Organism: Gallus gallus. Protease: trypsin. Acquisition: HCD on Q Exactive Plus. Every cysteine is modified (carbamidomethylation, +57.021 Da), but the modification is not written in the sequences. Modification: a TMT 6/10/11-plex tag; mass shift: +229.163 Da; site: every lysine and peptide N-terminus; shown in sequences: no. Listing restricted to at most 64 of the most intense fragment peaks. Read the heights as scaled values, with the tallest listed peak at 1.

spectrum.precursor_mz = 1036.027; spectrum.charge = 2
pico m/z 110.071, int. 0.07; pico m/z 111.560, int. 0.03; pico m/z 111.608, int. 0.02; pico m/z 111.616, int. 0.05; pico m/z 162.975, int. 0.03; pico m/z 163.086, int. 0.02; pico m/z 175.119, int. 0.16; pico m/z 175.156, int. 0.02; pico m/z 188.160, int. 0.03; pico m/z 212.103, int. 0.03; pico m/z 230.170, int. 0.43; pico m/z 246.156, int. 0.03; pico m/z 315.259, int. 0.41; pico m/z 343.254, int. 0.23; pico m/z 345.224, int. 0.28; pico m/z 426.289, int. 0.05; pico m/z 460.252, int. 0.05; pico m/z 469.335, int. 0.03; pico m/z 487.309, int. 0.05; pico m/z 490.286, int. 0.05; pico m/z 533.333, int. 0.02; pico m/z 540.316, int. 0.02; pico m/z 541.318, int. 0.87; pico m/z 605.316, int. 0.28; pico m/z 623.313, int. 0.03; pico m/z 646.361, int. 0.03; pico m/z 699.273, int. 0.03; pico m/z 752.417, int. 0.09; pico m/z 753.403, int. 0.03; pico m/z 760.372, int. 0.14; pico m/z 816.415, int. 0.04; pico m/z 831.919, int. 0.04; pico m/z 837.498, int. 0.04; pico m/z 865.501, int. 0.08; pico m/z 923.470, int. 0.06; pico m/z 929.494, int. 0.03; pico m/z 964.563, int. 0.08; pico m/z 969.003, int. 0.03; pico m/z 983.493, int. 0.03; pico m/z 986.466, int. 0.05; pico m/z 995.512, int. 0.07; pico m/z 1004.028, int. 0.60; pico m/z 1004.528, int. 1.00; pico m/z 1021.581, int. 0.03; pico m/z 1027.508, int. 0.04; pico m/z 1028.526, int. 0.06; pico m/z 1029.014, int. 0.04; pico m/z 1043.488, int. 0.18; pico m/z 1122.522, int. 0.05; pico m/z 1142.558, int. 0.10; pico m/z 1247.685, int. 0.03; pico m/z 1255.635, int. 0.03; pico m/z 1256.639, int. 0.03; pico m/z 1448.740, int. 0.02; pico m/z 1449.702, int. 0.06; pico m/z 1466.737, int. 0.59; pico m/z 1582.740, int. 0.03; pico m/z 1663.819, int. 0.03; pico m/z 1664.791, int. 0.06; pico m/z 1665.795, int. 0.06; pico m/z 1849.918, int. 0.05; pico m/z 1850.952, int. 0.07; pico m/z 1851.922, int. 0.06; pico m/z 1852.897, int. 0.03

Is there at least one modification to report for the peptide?
Affirmative: oxidation on M2.

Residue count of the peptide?
The peptide is 16 residues long.

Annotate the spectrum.
  110.071 immonium H
  175.119 y1+
  230.170 cleaved tag
  246.156 y2+
  315.259 a1+
  343.254 b1+
  345.224 y3+
  426.289 b2-CH4SO+
  460.252 y4+
  490.286 b2+
  541.318 b3-CH4SO+
  605.316 b3+
  623.313 y5+
  752.417 b5-CH4SO+
  760.372 y6+
  816.415 b5+
  865.501 b6-CH4SO+
  929.494 b6+
  964.563 b7-CH4SO+
  986.466 y8+
  1004.028 precursor-CH4SO++
  1004.528 precursor-CH4SO++ 13C
  1021.581 b8-CH4SO+
  1027.508 precursor-NH3++
  1043.488 y9+
  1142.558 y10+
  1247.685 b10-CH4SO+
  1255.635 y11+
  1256.639 y11+ 13C
  1448.740 b11+
  1449.702 y13-NH3+
  1466.737 y13+
  1664.791 y15-CH4SO+
  1665.795 y15-CH4SO+ 13C

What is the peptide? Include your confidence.
IM(+15.99)DPNIVGPEHYDVAR
How sure: secure, 99%

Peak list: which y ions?
y1, y2, y3, y4, y5, y6, y8, y9, y10, y11 and y13.

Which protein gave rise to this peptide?
ATP synthase F(1) complex catalytic subunit beta, mitochondrial (ATP5F1B, Q5ZLC5), residues 412 to 427 (shared; other genes: 1).